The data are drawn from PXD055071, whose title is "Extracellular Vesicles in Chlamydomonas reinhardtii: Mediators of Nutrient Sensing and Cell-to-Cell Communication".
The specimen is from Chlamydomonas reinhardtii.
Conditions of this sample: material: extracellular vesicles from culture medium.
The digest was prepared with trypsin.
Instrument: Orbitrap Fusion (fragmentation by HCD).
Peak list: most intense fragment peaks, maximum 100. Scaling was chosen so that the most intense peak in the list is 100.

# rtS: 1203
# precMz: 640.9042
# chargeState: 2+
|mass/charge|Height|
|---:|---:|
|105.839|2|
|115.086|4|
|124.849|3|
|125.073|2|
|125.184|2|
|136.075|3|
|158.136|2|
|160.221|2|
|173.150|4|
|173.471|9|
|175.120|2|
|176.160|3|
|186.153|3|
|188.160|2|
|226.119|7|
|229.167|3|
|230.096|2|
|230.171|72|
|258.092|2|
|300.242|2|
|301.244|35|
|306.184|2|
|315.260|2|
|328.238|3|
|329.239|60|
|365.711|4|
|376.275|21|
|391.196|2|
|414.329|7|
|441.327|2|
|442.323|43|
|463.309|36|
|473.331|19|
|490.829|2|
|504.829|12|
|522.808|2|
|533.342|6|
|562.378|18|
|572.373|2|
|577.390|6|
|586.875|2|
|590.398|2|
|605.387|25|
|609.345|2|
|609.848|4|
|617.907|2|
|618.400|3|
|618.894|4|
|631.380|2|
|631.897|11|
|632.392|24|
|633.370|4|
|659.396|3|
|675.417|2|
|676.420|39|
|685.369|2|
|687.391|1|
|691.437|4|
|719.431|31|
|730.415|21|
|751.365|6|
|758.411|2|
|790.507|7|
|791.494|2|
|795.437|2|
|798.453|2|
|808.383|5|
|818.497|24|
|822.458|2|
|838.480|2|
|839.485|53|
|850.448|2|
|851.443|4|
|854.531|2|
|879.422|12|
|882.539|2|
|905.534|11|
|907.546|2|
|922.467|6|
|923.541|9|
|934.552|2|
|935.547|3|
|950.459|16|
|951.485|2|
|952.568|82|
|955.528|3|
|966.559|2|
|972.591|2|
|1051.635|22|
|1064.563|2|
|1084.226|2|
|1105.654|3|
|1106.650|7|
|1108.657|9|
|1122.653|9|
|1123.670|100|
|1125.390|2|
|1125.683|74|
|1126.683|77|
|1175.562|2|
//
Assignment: [+229.1629]-VLYNVSK[+229.1629] (low, 50%); or [+229.1629]-VIYNVSK[+229.1629] (low, 50%)
Identified fragments (best match): 136.075 [imm(Y)], 230.171 [cleaved tag], 301.244 [a1], 329.239 [b1], 376.275 [y1], 391.196 [int. LYN], 414.329 [a2], 442.323 [b2], 463.309 [y2], 562.378 [y3], 577.390 [a3], 605.387 [b3], 631.897 [precursor-H2O++], 632.392 [precursor-NH3++], 659.396 [y4-NH3], 676.420 [y4], 691.437 [a4], 719.431 [b4], 790.507 [a5], 818.497 [b5], 822.458 [y5-NH3], 839.485 [y5], 905.534 [b6], 934.552 [y6-H2O], 935.547 [y6-NH3], 952.568 [y6]